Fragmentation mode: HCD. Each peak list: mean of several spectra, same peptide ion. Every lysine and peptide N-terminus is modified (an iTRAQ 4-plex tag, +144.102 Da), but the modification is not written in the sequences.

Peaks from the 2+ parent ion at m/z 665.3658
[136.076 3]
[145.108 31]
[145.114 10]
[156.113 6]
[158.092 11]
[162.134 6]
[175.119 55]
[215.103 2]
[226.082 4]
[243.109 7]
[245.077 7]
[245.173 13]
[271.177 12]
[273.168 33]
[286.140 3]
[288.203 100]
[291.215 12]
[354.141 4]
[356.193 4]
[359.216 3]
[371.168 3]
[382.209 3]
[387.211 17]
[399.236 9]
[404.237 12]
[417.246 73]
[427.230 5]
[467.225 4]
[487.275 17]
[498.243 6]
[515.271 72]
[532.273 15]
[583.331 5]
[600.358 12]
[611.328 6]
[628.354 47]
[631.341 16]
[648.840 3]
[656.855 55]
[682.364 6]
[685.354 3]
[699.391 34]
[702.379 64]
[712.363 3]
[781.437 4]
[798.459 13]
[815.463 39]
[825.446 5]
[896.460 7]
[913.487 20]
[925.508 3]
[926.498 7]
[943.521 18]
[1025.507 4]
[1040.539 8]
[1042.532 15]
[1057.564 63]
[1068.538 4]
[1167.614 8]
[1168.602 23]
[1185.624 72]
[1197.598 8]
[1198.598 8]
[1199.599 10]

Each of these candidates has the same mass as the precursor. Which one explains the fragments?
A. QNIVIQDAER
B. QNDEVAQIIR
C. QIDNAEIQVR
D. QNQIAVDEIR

D, sequence QNQIAVDEIR. Matched b and y fragment ions: 5 for A, 7 for B, 3 for C and 17 for D.

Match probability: 0.99
Fragment matches: 175.119: y1, 288.203: y2, 417.246: y3, 532.273: y4, 631.341: y5, 702.379: y6, 815.463: y7, 943.521: y8, 1057.564: y9, 273.168: b1, 387.211: b2, 515.271: b3, 628.354: b4, 699.391: b5, 798.459: b6, 913.487: b7, 1042.532: b8, 158.092: y1-NH3, 271.177: y2-NH3, 399.236: y3-H2O, 685.354: y6-NH3, 925.508: y8-H2O, 926.498: y8-NH3, 1040.539: y9-NH3, 498.243: b3-NH3, 611.328: b4-NH3, 682.364: b5-NH3, 781.437: b6-NH3, 896.460: b7-NH3, 1025.507: b8-NH3, 245.173: a1, 359.216: a2, 487.275: a3, 600.358: a4, 656.855: precursor-NH3++, 215.103: int. VD, 243.109: int. NQ, 245.077: int. DE, 286.140: int. AVD, 356.193: int. NQI, 427.230: int. NQIA, 145.108: cleaved tag